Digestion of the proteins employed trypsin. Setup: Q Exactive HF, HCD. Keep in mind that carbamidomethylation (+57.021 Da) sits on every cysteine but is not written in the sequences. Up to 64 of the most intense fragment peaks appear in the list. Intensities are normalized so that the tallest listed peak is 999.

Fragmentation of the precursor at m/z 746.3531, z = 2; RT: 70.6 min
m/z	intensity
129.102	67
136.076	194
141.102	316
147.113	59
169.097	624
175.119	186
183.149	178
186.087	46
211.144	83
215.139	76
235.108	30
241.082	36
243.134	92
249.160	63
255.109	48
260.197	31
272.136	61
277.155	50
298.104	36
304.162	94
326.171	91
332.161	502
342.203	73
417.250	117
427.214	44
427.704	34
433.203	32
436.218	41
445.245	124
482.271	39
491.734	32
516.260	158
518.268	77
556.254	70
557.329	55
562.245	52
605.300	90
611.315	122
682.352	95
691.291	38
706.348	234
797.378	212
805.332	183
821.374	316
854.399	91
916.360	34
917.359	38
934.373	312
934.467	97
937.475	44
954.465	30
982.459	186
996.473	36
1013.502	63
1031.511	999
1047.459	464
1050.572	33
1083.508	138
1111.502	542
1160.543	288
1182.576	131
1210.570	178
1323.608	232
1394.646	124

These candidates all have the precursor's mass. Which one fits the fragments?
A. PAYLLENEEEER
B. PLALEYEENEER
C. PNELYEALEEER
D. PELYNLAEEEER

A, i.e. PAYLLENEEEER. Matched b and y ions: 14 for A, 6 for B, 5 for C and 6 for D.

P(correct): 99%
Identified fragments: 175.119 -> y1; 304.162 -> y2; 433.203 -> y3; 562.245 -> y4; 691.291 -> y5; 805.332 -> y6; 934.373 -> y7; 1047.459 -> y8; 1160.543 -> y9; 1323.608 -> y10; 1394.646 -> y11; 169.097 -> b2; 332.161 -> b3; 445.245 -> b4; 916.360 -> y7-H2O; 141.102 -> a2; 417.250 -> a4; 215.139 -> internal-LE-CO; 235.108 -> internal-AY; 243.134 -> internal-LE; 249.160 -> internal-YL-CO; 277.155 -> internal-YL; 136.076 -> immonium Y; 917.359 -> y7-H2O M+1